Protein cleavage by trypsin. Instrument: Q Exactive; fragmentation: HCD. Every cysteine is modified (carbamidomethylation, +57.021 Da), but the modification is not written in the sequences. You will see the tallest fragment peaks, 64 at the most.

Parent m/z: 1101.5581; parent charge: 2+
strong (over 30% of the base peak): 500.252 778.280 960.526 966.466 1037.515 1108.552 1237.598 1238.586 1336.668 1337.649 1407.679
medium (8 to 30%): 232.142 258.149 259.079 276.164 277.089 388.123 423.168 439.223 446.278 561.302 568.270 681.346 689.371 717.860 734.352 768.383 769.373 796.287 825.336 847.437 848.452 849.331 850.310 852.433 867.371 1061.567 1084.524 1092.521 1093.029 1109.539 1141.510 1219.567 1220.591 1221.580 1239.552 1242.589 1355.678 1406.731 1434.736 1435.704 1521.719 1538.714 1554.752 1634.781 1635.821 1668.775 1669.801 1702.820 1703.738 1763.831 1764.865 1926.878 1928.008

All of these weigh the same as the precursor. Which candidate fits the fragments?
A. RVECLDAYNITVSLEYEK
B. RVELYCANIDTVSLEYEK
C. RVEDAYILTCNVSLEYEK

Best fit: C
b and y ions matched in the spectrum: 7 for A, 7 for B and 17 for C.

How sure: 99%
Fragment matches: 439.22 -> y3, 568.27 -> y4, 681.35 -> y5, 768.38 -> y6, 1141.51 -> y9, 1242.59 -> y10, 1355.68 -> y11, 1702.82 -> y14, 500.25 -> b4, 734.35 -> b6, 847.44 -> b7, 960.53 -> b8, 1061.57 -> b9, 1221.58 -> b10, 1434.74 -> b12, 717.86 -> b12^2, 1521.72 -> b13, 1763.83 -> b15, 258.15 -> y2-H2O, 1337.65 -> y11-H2O, 1092.52 -> parent-H2O^2, 1093.03 -> parent-NH3^2